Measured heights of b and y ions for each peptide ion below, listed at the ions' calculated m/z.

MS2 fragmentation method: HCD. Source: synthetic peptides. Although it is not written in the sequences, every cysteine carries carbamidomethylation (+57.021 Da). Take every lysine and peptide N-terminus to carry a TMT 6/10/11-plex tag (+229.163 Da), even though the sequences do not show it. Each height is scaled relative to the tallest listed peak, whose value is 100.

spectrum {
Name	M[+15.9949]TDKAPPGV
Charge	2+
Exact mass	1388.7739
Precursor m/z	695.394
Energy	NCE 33
Peak|MZ|Relative [%]|assignment
1|272.160|11|y3
2|369.213|100|y4
3|377.206|8|b1
4|440.250|3|y5
5|475.773|8|b4 2+
6|478.253|2|b2
7|511.291|46|b5 2+
8|559.818|32|b6 2+
9|593.280|18|b3
10|608.344|2|b7 2+
11|636.855|11|b8 2+
12|797.508|20|y6
13|912.535|7|y7
14|950.538|4|b4
15|1013.583|5|y8
16|1021.575|21|b5
}

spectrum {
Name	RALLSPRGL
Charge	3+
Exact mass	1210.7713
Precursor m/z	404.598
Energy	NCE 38
Peak|MZ|Relative [%]|assignment
1|132.102|17|y1
2|189.123|15|y2
3|193.639|40|b1 2+
4|221.642|8|y4 2+
5|229.158|12|b2 2+
6|265.158|2|y5 2+
7|285.700|12|b3 2+
8|342.242|20|b4 2+
9|345.224|7|y3
10|385.758|79|b5 2+
11|434.284|7|b6 2+
12|442.277|63|y4
13|457.308|2|b2
14|529.309|100|y5
15|570.393|5|b3
16|642.393|39|y6
17|683.477|5|b4
18|755.477|11|y7
19|770.509|5|b5
20|826.515|10|y8
21|867.561|1|b6
}

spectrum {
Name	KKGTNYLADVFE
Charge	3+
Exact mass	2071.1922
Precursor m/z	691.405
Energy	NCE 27
Peak|MZ|Relative [%]|assignment
1|148.060|24|y1
2|295.129|97|y2
3|394.197|3|y3
4|608.903|3|b5 2+
5|690.434|8|b6 2+
6|746.976|13|b7 2+
7|782.495|16|b8 2+
8|840.008|100|b9 2+
9|889.543|84|b10 2+
10|963.077|13|b11 2+
}

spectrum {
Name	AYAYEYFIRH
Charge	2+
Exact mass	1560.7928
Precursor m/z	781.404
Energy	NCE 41
Peak|MZ|Relative [%]|assignment
1|156.077|55|y1
2|301.207|66|b1
3|312.178|7|y2
4|425.262|3|y3
5|464.271|41|b2
6|535.308|60|b3
7|572.330|3|y4
8|698.371|38|b4
9|703.869|3|b9 2+
10|735.394|12|y5
11|827.414|100|b5
12|864.436|2|y6
13|990.477|44|b6
14|1027.500|4|y7
15|1098.537|4|y8
16|1137.545|13|b7
17|1250.630|4|b8
18|1261.600|4|y9
}

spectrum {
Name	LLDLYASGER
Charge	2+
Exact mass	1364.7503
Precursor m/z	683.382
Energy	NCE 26
Peak|MZ|Relative [%]|assignment
1|175.119|70|y1
2|343.254|38|b1
3|361.183|3|y3
4|448.215|5|y4
5|456.338|17|b2
6|519.252|7|y5
7|571.365|100|b3
8|682.315|9|y6
9|795.400|99|y7
10|847.513|22|b5
11|910.427|22|y8
12|918.550|23|b6
13|1005.582|13|b7
14|1023.511|43|y9
15|1062.603|7|b8
16|1191.646|47|b9
}

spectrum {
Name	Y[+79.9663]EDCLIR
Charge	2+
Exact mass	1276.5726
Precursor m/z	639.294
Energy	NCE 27
Peak|MZ|Relative [%]|assignment
1|175.119|70|y1
2|288.203|16|y2
3|401.287|7|y3
4|473.200|7|b1
5|561.318|100|y4
6|602.242|11|b2
7|676.345|8|y5
8|717.269|96|b3
9|877.300|18|b4
10|990.384|28|b5
11|1103.468|27|b6
}

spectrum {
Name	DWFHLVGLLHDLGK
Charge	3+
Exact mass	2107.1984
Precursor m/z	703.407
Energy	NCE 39
Peak|MZ|Relative [%]|assignment
1|345.197|9|b1
2|376.276|20|y1
3|399.737|36|y5 2+
4|408.206|100|b4 2+
5|433.297|36|y2
6|456.279|6|y6 2+
7|464.748|42|b5 2+
8|514.282|19|b6 2+
9|531.276|7|b2
10|541.332|6|y8 2+
11|542.792|77|b7 2+
12|546.381|49|y3
13|590.866|3|y9 2+
14|599.335|16|b8 2+
15|647.408|3|y10 2+
16|655.877|5|b9 2+
17|661.408|62|y4
18|678.345|36|b3
19|715.938|2|y11 2+
20|724.406|3|b10 2+
21|781.919|12|b11 2+
22|789.472|2|y12 2+
23|798.467|38|y5
24|815.404|27|b4
25|838.462|2|b12 2+
26|882.512|1|y13 2+
27|911.551|12|y6
28|928.488|12|b5
29|1024.635|2|y7
30|1027.556|8|b6
31|1081.657|8|y8
32|1084.578|6|b7
33|1180.725|4|y9
34|1197.662|6|b8
35|1310.746|4|b9
}

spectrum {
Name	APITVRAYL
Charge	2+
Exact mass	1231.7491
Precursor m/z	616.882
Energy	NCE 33
Peak|MZ|Relative [%]|assignment
1|132.102|2|y1
2|295.165|10|y2
3|301.207|100|b1
4|434.284|29|b6 2+
5|466.782|4|y8 2+
6|469.803|8|b7 2+
7|511.344|13|b3
8|522.303|4|y4
9|551.335|17|b8 2+
10|612.392|20|b4
11|621.372|4|y5
12|711.460|8|b5
13|722.420|6|y6
14|835.504|3|y7
15|932.556|82|y8
}